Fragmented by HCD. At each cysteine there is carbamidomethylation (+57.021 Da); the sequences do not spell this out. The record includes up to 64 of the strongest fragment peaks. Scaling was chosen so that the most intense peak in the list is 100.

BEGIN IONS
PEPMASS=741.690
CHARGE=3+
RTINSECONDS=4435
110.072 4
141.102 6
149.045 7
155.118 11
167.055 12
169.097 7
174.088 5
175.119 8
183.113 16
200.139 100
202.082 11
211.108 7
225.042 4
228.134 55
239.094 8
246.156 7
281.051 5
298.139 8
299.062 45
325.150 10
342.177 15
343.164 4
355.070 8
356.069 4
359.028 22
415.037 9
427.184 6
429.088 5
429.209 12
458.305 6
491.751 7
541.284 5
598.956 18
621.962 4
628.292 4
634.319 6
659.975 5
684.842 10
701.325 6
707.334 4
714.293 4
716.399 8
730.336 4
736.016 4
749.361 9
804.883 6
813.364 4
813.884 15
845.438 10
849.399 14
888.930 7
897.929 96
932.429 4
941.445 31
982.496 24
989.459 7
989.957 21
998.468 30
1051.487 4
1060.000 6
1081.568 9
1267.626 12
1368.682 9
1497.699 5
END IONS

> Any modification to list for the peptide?
No, there is none to report.

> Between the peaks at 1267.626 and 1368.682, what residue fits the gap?
Spacing 101.056 -> threonine (T), residue mass 101.048.

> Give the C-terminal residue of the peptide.
Arginine, symbol R.

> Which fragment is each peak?
175.119 y_1 | 246.156 y_2 | 458.305 y_4 | 716.399 y_6 | 845.438 y_7 | 982.496 y_8 | 491.751 y_8(2+) | 1081.568 y_9 | 541.284 y_9(2+) | 1267.626 y_11 | 634.319 y_11(2+) | 1368.682 y_12 | 684.842 y_12(2+) | 749.361 y_13(2+) | 813.884 y_14(2+) | 849.399 y_15(2+) | 897.929 y_16(2+) | 941.445 y_17(2+) | 998.468 y_18(2+) | 228.134 b_2 | 342.177 b_3 | 429.209 b_4 | 989.459 b_18(2+) | 804.883 y_14-H2O(2+) | 888.930 y_16-H2O(2+) | 989.957 y_18-NH3(2+) | 211.108 b_2-NH3 | 325.150 b_3-NH3 | 200.139 a_2 | 736.016 precursor-NH3(3+) | 141.102 internal PA-CO | 169.097 internal PA | 174.088 internal NS-CO | 202.082 internal NS | 298.139 internal PAE | 427.184 internal PAEE | 110.072 imm(H)

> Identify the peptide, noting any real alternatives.
NLNSPAEETGEVHEEELVAR [confident, 99%]